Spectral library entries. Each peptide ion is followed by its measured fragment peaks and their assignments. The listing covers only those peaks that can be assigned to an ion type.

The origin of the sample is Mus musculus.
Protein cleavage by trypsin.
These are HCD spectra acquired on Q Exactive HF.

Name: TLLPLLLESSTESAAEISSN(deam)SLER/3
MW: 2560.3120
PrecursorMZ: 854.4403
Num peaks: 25
175.118 39 y1
183.149 16 internal-LP-28
187.143 63 a2
201.086 16 internal-AE
211.143 15 internal-LP
215.138 100 b2
243.133 6 internal-LE
272.124 7 internal-AAE
324.227 15 internal-LLP
328.220 23 b3
359.156 5 internal-ESAA
437.311 4 internal-LLPL
504.277 63 y4
520.344 6 b5-18
538.357 8 b5
602.265 4 y5-17
619.303 30 y5
651.444 7 b6
706.330 41 y6
764.526 6 b7
793.362 88 y7
906.445 40 y8
1035.490 23 y9
1106.522 27 y10
1264.590 6 y12
Probability: 99%

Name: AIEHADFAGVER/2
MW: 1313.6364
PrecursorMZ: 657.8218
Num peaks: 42
120.080 5 immonium F
157.133 56 a2
158.091 6 y1-17
175.118 40 y1
181.107 9 internal-HA-28
185.128 26 b2
201.122 2 internal-VE-28
209.103 16 internal-HA
229.118 2 internal-VE
239.113 9 internal-EH-28
249.097 33 internal-EH-18
267.107 34 internal-EH
287.133 4 y2-17
304.162 7 y2
314.170 2 b3
320.133 6 internal-EHA-18
324.129 7 internal-HAD
338.143 7 internal-EHA
423.233 12 a4
451.228 14 b4
453.169 4 internal-EHAD
460.248 15 y4
492.237 4 y9-18^2
494.267 4 a5
501.241 45 y9^2
522.268 7 b5
531.286 18 y5
556.759 10 y10-18^2
565.762 8 y10^2
622.301 2 y11^2
637.289 8 b6
648.813 4 prec-18^2
678.353 53 y6
784.358 2 b7
793.379 60 y7
846.404 2 y8-18
864.417 100 y8
912.416 4 b9
1001.475 36 y9
1011.476 2 b10
1112.510 6 y10-18
1130.520 24 y10
Probability: 99%

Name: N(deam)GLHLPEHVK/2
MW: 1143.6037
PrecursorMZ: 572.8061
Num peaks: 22
129.102 100 y1-18
130.086 52 y1-17
147.112 78 y1
246.180 29 y2
258.143 22 a3
296.170 12 y5-18^2
364.159 31 internal-PEH
383.241 21 y3
395.202 29 a4
406.169 9 b4-17
423.196 44 b4
430.242 29 y7^2
450.222 28 b8^2
463.228 17 internal-PEHV
477.243 10 internal-HLPE
536.282 47 b5
564.296 10 prec-17^2
609.332 83 y5
722.417 39 y6
762.375 26 b7
859.470 10 y7
899.435 17 b8
Probability: 95%

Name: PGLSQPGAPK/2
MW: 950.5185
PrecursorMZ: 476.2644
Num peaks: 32
127.086 27 a2
129.066 5 internal-GA
129.102 64 y1-18
130.086 25 y1-17
141.102 6 internal-AP-28
147.112 36 y1
155.081 100 b2
169.097 4 internal-AP
173.128 5 internal-LS-28
198.086 3 internal-SQ-18
198.123 7 internal-QP-28
201.123 5 internal-LS
216.098 11 internal-SQ
226.118 34 internal-QP
226.154 19 y2-18
240.135 5 internal-GLS-18
240.170 7 a3
244.164 74 y2
258.144 6 internal-GLS
268.165 20 b3
315.202 6 y3
337.185 7 b4-18
355.195 6 b4
372.223 21 y4
465.243 3 b5-18
469.276 67 y5
483.251 11 b5
580.312 9 b6
684.362 19 y7
708.362 5 b8
797.451 13 y8
854.468 38 y9
Probability: 99%